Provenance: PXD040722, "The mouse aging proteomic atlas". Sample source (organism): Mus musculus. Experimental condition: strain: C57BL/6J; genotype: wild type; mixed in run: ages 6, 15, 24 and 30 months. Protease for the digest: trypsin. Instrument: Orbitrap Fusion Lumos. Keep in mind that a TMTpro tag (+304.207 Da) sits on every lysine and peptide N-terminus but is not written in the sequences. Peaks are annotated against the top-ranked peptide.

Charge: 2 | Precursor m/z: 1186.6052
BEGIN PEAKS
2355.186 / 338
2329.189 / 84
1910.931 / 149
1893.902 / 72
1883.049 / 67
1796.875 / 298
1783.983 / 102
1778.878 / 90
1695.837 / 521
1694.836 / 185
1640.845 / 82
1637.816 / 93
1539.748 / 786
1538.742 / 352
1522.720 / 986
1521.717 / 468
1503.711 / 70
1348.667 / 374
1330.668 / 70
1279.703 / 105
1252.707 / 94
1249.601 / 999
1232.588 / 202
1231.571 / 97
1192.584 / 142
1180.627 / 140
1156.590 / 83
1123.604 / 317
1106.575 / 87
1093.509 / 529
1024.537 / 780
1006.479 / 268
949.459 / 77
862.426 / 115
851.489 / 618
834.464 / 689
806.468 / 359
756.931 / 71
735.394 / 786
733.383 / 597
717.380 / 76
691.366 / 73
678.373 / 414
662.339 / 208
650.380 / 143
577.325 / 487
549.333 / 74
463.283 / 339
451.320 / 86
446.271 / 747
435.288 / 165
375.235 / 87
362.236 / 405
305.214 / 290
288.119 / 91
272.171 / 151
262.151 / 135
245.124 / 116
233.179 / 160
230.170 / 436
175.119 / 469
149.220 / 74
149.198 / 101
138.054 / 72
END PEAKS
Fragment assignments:
175.119: y1
245.124: y2-NH3
262.151: y2
288.119: int. SEA
305.214: tag ion
362.236: b1
375.235: y3
435.288: a2
446.271: y4
463.283: b2
549.333: a3
577.325: b3
650.380: a4
678.373: b4
717.380: b5-H2O
733.383: y7
735.394: b5
806.468: a6
834.464: b6
862.426: y8
949.459: y9
1006.479: y10
1024.537: b7
1093.509: y11
1106.575: b8-NH3
1123.604: b8
1180.627: b9
1192.584: y12
1249.601: y13
1279.703: b10
1330.668: y14-H2O
1348.667: y14
1521.717: y15-NH3
1538.742: y15
1637.816: y16
1694.836: y17
Sequence: GTNTGVW[Trp->Kynurenin]VGVSGSEASEALSR - strong, 90%
Formula: C93[13C]7H163N27[15N]2O37; Error: +0.8 ppm; Matched intensity: 65%; Backbone bonds with an ion: 18 of 20; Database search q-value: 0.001; Organism: Mus musculus; Neutral mass: 2371.196 Da; Order not shown by the fragments: A15-E17